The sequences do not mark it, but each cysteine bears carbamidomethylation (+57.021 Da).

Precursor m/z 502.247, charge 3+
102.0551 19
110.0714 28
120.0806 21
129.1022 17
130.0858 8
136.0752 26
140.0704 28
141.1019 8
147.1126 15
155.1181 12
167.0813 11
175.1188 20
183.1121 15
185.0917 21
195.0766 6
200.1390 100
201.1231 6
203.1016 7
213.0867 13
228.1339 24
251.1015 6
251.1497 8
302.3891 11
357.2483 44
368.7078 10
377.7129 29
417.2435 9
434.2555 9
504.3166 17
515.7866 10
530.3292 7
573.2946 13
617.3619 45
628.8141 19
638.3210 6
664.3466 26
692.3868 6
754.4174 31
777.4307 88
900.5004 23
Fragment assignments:
y5: 617.3619
y6: 754.4174
y6++: 377.7129
immonium H: 110.0714
immonium Y: 136.0752
y1: 175.1188
a1: 102.0551
y10-H2O++: 628.8141
b2-H2O: 213.0867
y9++: 573.2946
y8++: 515.7866
y6-H2O++: 368.7078
y3: 417.2435
y7++: 434.2555
y4: 530.3292
a2: 203.1016
Hits:
- ETEDYLHSLLER: 0.99
Modifications: none
Formula: C65H101N17O24
Intensity explained: 36%
From protein: Consortin (Cnst, Q8CBC4)
Protein positions: 529-540
Organism: Mus musculus
Observed mass: 1503.719 Da
Stretches of unproven order: E1-E3, L10-E11

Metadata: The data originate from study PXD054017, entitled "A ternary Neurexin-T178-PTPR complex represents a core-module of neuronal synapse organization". Species listed for the study: Mus musculus and Rattus norvegicus. Conditions of this sample: material: brain membrane fraction; treatment: none (input membranes); method: Q Exactive HF-X, HCD top25. Digestion was done with trypsin. Fragmentation was done with HCD.